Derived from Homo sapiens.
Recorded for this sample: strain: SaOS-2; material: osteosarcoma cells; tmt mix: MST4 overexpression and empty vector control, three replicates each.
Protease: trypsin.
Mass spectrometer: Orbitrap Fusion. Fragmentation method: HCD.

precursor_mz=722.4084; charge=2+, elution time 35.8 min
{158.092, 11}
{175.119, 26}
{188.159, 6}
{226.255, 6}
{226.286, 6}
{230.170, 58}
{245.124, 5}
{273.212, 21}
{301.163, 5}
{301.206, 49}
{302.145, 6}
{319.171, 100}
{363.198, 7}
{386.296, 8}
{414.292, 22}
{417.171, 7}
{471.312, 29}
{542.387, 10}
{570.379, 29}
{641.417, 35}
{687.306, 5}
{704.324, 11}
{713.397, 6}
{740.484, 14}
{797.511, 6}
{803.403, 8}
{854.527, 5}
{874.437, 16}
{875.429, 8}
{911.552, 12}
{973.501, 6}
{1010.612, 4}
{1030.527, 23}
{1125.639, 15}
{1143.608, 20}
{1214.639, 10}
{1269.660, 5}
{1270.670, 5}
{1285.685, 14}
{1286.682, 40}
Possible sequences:
1. [+229.1629]-ALGVAVGGGVDGSR - 0.99
Calculated monoisotopic mass: 1442.8044 Da; Error: -1.5 ppm; Share of listed intensity explained: 84%; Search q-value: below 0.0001; Protein: Syntaxin-18 (STX18, Q9P2W9); Precursor neutral mass: 1442.802 Da; Order taken from the database: G12-S13
Annotated peaks:
175.119  y1 +R
319.171  y3 +GS
704.324  y8
803.403  y9 +V
874.437  y10 +A
973.501  y11 +V
1030.527  y12 +G
1143.608  y13 +L
301.206  b1 +[+229.1629]-A
414.292  b2 +L
471.312  b3 +G
570.379  b4 +V
641.417  b5 +A
740.484  b6 +V
797.511  b7 +G
854.527  b8 +G
911.552  b9 +G
1010.612  b10 +V
1125.639  b11 +D
158.092  y1-17
245.124  y2-17
301.163  y3-18
302.145  y3-17
417.171  y4-17
687.306  y8-17
273.212  a1
386.296  a2
542.387  a4
713.397  precursor-18^2
230.170  cleaved tag